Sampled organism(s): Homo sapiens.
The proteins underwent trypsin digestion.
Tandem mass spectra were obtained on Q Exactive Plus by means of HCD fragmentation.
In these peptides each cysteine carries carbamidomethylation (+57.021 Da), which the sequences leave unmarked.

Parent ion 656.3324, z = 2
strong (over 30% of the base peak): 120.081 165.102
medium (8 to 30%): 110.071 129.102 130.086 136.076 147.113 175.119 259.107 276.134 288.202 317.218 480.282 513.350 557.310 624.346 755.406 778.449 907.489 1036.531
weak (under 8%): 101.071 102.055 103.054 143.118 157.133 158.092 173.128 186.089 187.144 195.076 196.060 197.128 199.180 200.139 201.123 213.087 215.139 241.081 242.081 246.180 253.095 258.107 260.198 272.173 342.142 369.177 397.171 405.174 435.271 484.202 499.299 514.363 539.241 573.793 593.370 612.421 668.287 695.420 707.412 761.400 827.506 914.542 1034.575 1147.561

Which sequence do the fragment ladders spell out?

The precursor sits at m/z 656.3324 with charge 2+, so the neutral mass is 1310.650 Da.

The y series goes from the C-terminus, and its starting value is water plus a proton (19.018):
y1 147.113: +128.095 = K
y2 246.180: +99.067 = V
y3 317.218: +71.038 = A
y4 480.282: +163.064 = Y
y5 593.370: +113.088 = L/I
y6 707.412: +114.042 = N
y7 778.449: +71.037 = A
y8 907.489: +129.040 = E
y9 1036.531: +129.042 = E
Gap from the last y ion to MH+: 275.13 = possibly F + Q, or K + M(+15.99)

The b ladder begins at 1.007 (a proton) and is read from the N-terminus:
b2 276.134: +275.127 = possibly F + Q, or K + M(+15.99)
b3 405.174: +129.040 = E

Together the steps give [gap 275.127]EEANLYAVK, with each open stretch written as its mass. Each L may be isoleucine.

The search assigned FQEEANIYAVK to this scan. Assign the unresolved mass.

- FQ: calculated 275.127, observed 275.127
Peptide mass: 1310.651 Da (calculated).

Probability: 0.99
Fragment assignments: 120.081 -> imm. F, 129.102 -> y1-H2O, 147.113 -> y1, 136.076 -> imm. Y, 276.134 -> b2, 1036.531 -> y9, 480.282 -> y4, 130.086 -> y1-NH3, 259.107 -> b2-NH3, 317.218 -> y3, 778.449 -> y7, 907.489 -> y8, 101.071 -> imm. Q, 102.055 -> imm. E, 246.180 -> y2, 573.793 -> y10-H2O(2+), 707.412 -> y6, 186.089 -> int AN, 405.174 -> b3, 258.107 -> int QE, 593.370 -> y5, 158.092 -> int AN-CO